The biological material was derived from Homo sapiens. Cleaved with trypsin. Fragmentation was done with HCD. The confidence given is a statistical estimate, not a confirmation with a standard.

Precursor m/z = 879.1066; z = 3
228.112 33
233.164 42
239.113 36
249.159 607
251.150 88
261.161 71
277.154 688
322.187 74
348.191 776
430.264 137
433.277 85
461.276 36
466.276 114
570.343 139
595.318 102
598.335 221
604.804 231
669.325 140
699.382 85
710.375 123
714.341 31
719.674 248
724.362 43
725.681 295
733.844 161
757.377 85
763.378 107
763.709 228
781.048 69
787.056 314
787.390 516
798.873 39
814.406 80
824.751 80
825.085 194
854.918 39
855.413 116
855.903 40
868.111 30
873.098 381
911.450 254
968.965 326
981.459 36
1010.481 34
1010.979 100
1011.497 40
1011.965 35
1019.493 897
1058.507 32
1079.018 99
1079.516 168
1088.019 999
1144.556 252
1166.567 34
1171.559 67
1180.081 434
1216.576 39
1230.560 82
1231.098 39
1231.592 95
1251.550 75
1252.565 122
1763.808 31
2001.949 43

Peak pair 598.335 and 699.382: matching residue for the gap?
The step is 101.047; threonine (T) has residue mass 101.048 and matches it.

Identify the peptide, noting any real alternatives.
  YLALHTDLLEEEARQEEEYKR [99%]

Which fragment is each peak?
239.113 int(HT), 249.159 a2, 251.150 int(LH), 277.154 b2, 322.187 int(ALH), 348.191 b3, 433.277 a4, 461.276 b4, 466.276 y3, 570.343 a5, 595.318 y4, 598.335 b5, 604.804 y9^2, 669.325 y10^2, 699.382 b6, 724.362 y5, 733.844 y11^2, 763.378 y18^3, 763.709 y18^3 iso1, 787.056 y19^3, 787.390 y19^3 iso1, 814.406 b7, 824.751 y20^3, 825.085 y20^3 iso1, 873.098 prec-H2O^3, 911.450 y14^2, 968.965 y15^2, 981.459 y7, 1010.481 y16-H2O^2, 1010.979 y16-NH3^2, 1019.493 y16^2, 1079.018 y17-H2O^2, 1079.516 y17-H2O^2 iso1, 1088.019 y17^2, 1144.556 y18^2, 1171.559 y19-NH3^2, 1180.081 y19^2, 1231.098 b20^2, 1231.592 b20^2 iso1